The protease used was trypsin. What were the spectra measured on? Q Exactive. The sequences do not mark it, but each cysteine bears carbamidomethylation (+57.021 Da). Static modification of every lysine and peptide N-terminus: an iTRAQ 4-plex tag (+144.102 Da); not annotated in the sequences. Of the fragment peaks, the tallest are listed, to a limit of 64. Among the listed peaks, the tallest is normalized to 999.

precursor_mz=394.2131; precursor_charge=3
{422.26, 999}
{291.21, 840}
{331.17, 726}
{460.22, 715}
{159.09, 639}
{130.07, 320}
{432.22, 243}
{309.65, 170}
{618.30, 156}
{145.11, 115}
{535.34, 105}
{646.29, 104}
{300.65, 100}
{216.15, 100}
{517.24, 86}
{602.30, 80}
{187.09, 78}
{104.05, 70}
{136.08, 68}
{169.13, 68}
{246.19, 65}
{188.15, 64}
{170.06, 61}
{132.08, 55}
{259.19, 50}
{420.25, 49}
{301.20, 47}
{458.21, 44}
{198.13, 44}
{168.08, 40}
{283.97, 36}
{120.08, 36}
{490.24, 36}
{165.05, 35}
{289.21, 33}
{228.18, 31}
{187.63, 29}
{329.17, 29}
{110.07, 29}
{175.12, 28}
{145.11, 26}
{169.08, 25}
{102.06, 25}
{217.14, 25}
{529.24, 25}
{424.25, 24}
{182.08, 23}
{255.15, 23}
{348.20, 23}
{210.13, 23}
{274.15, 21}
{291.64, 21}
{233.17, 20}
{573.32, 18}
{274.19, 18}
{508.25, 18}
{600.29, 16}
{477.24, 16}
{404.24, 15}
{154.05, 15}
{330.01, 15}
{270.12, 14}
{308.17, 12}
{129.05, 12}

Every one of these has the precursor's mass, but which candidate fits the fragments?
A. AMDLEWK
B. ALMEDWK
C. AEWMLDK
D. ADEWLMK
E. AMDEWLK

ADEWLMK, choice D. Per candidate, the matched b and y ions number 2 for A, 2 for B, 2 for C, 7 for D and 2 for E.

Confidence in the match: 0.99
Assigned peaks: y2 (422.26); y1 (291.21); b2 (331.17); b3 (460.22); W immonium (159.09); a3 (432.22); a4 (618.30); tag ion (145.11); y3 (535.34); b4 (646.29); b1 (216.15); M immonium (104.05); a1 (188.15); E immonium (102.06); y1-NH3 (274.19); y2-H2O (404.24)